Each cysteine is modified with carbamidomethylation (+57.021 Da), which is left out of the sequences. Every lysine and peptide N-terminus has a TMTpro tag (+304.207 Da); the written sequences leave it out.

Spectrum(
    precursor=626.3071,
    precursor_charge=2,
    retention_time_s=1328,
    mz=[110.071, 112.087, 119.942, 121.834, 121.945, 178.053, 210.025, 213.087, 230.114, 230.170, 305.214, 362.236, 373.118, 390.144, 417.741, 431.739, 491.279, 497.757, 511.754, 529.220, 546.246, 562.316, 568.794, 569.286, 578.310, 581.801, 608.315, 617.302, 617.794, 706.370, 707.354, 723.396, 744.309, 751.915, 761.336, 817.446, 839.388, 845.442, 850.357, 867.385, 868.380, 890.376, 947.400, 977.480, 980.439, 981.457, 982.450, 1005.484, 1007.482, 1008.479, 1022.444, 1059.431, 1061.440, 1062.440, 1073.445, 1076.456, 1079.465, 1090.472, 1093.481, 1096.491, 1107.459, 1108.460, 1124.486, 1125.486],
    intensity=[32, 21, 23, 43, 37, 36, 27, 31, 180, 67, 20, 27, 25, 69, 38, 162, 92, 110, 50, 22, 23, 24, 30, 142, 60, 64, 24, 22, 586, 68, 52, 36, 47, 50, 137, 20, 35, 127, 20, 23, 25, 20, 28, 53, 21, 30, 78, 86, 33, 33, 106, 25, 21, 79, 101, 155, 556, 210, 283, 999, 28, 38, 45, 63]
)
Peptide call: GESQRCPN (confident, 99%)
PTMs: only the fixed ones; Molecular formula: C43[13C]7H83N15[15N]2O18S; Theoretical neutral mass: 1250.5998 Da; Share of listed intensity explained: 32%; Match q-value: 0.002; Order not fixed by the main ion series: P7-N8
Peak identities: Imm-R-NH3 = 112.087, y2-NH3 = 213.087, y2 = 230.114, whole tag = 305.214, b1 = 362.236, y3-NH3 = 373.118, y3 = 390.144, b5++ = 431.739, b2 = 491.279, b6++ = 511.754, y4-NH3 = 529.220, y4 = 546.246, b3 = 578.310, precursor-H2O++ = 617.302, precursor-NH3++ = 617.794, b4 = 706.370, y6-NH3 = 744.309, y6 = 761.336, b5-NH3 = 845.442, y7 = 890.376, b6-NH3 = 1005.484

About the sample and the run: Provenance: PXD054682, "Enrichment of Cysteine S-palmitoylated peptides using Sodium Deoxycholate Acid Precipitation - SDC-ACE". The study covers Acyrthosiphon pisum and Mus musculus. Experimental condition: material: tissue membrane protein fraction (pooled TMT mix of six tissues); tmt channels: kidney, heart, brain, liver, brown adipose tissue, white adipose tissue (2 replicates each), tissue mixture; extract: SDC-ACE enriched de-palmitoylated peptides; method: TMTpro labelling, high pH RP fractionation, Orbitrap Exploris 480, HCD; fraction: high pH fraction 04. The digest was prepared with trypsin. These are HCD spectra.